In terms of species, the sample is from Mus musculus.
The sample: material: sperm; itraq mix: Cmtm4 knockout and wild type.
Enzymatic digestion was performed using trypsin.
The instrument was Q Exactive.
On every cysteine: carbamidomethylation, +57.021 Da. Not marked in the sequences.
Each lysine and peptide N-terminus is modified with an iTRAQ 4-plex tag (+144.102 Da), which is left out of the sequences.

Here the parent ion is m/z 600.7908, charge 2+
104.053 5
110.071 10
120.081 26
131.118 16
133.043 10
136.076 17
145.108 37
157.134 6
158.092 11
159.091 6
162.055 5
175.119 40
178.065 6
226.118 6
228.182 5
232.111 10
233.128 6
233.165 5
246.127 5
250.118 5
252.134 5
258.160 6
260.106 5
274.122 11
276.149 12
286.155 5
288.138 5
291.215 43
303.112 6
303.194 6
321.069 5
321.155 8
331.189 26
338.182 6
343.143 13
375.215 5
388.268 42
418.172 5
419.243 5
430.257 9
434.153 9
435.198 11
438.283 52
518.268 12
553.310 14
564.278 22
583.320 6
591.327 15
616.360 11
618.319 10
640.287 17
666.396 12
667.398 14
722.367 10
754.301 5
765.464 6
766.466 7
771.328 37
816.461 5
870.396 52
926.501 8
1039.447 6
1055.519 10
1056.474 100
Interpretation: WVMGMNYR
P(correct): 99%
PTMs: only the fixed ones
Explained intensity: 35%
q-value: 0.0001
Termini: one end was not made by the enzyme
Marked peaks:
175.119 y1
338.182 y2
640.287 y5
771.328 y6
870.396 y7
331.189 b1
430.257 b2
618.319 b4
158.092 y1-NH3
321.155 y2-NH3
435.198 y3-NH3
754.301 y6-NH3
303.194 a1
288.138 int VMG
303.112 int GMN
434.153 int MGMN
104.053 M immonium
136.076 Y immonium
159.091 W immonium
145.108 tag ion